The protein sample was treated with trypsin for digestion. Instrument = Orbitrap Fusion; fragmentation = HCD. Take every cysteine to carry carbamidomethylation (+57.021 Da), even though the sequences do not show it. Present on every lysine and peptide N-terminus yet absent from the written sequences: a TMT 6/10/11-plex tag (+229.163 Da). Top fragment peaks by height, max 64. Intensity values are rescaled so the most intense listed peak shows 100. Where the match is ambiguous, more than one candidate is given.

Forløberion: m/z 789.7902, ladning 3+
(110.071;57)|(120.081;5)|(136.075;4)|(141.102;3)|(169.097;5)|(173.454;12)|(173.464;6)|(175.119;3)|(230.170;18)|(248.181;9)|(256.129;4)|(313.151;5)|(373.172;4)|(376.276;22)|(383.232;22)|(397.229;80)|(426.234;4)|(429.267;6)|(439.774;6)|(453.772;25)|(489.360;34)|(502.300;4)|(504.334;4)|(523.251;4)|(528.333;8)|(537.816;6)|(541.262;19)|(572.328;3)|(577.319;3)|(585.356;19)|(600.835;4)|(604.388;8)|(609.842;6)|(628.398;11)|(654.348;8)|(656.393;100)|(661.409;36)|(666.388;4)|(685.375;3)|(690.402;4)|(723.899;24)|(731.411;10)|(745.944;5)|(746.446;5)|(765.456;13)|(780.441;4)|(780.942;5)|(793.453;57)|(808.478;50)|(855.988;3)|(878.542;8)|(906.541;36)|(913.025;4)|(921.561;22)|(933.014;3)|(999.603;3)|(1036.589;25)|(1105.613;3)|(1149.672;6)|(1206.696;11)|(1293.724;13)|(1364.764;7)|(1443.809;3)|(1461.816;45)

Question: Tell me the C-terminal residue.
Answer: Lysine (K)

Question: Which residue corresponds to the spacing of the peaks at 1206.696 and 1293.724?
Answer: The spacing of 87.028 matches serine (S), whose residue mass is 87.032.

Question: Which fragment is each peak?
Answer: y1 +K at 376.276 | y2 +L at 489.360 | y3 +D at 604.388 | y4 +G at 661.409 | y5 +F at 808.478 | y6 +I at 921.561 | y7 +D at 1036.589 | y8 +L at 1149.672 | y9 +G at 1206.696 | y10 +S at 1293.724 | y11 +A at 1364.764 | y12 +P at 1461.816 | y12(2+) at 731.411 | b3 +AGA at 429.267 | b4 +V at 528.333 | b5 +G at 585.356 | b6 +A at 656.393 | b7 +H at 793.453 | b7(2+) at 397.229 | b8 +L at 906.541 | b8(2+) at 453.772 | b9(2+) +P at 502.300 | b10(2+) +A at 537.816 | b12(2+) +SG at 609.842 | b13(2+) +L at 666.388 | b14(2+) +D at 723.899 | b15(2+) +I at 780.441 | y12-H2O at 1443.809 | b11-H2O(2+) at 572.328 | b12-H2O(2+) at 600.835 | a6 at 628.398 | a7 at 765.456 | a8 at 878.542 | int PA-CO at 141.102 | int PA at 169.097 | int PAS at 256.129 | int PASG at 313.151 | int SGLD at 373.172 | int PASGL at 426.234 | int PASGLD at 541.262 | imm. H at 110.071 | imm. F at 120.081 | whole tag at 230.170 | b15(2+) M+1 at 780.942

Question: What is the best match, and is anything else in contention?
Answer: AGAVGAHLPASGLDIFGDLK
Match confidence: near certain
Other contenders: n/a

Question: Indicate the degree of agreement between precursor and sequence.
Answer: Since the calculated m/z is 789.7861, the error works out to +5.2 ppm.

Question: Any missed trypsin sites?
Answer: Count: 0.